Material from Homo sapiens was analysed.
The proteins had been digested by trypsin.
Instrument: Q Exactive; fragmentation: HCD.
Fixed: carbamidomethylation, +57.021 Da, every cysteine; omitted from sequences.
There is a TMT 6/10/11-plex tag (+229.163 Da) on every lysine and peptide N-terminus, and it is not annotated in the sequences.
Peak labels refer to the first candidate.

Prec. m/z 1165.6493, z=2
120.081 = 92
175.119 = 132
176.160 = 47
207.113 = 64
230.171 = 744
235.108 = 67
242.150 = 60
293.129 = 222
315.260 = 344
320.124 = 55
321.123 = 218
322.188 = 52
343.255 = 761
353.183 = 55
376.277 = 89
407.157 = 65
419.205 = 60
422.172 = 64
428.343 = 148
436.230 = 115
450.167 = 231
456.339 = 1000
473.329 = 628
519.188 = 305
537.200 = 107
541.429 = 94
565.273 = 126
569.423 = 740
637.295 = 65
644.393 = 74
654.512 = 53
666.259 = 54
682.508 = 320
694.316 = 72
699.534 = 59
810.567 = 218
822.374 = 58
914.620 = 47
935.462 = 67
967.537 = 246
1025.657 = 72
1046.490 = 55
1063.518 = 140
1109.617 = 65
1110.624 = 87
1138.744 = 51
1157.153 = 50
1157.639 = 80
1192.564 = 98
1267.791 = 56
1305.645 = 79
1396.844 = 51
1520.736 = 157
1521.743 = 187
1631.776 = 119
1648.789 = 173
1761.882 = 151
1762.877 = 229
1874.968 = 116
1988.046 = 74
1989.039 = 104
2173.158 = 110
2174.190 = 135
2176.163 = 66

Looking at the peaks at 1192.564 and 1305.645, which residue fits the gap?
Observed difference: 113.081. Matching residue: leucine or isoleucine (L/I). Residue mass: 113.084.

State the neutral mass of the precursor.
Take the m/z, subtract 1.00728, multiply what remains by 2, and you get 2329.284 Da.

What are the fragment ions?
120.081 Imm-F | 175.119 y1 | 230.171 cleaved tag | 242.150 int. LQ | 315.260 a1 | 322.188 y2 | 343.255 b1 | 419.205 y3-NH3 | 428.343 a2 | 436.230 y3 | 456.339 b2 | 541.429 a3 | 565.273 y4 | 569.423 b3 | 654.512 a4 | 682.508 b4 | 694.316 y5 | 810.567 b5 | 822.374 y6 | 935.462 y7 | 1025.657 b7 | 1046.490 y8-NH3 | 1063.518 y8 | 1138.744 b8 | 1192.564 y9 | 1267.791 b9 | 1305.645 y10 | 1520.736 y12 | 1521.743 y12+i | 1631.776 y13-NH3 | 1648.789 y13 | 1761.882 y14 | 1762.877 y14+i | 1874.968 y15 | 1988.046 y16 | 1989.039 y16+i

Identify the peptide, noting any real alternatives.
  LLLLQSQLEQLQEENFR [almost certain, 99%]

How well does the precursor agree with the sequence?
By calculation the m/z is 1165.6495, which means an error of -0.2 ppm.

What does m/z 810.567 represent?
m/z 810.567, ion b5, the first 5 residues (LLLLQ), charge 1+.

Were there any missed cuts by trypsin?
Zero.

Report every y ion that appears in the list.
y1, y2, y3, y4, y5, y6, y7, y8, y9, y10, y12, y13, y14, y15 and y16.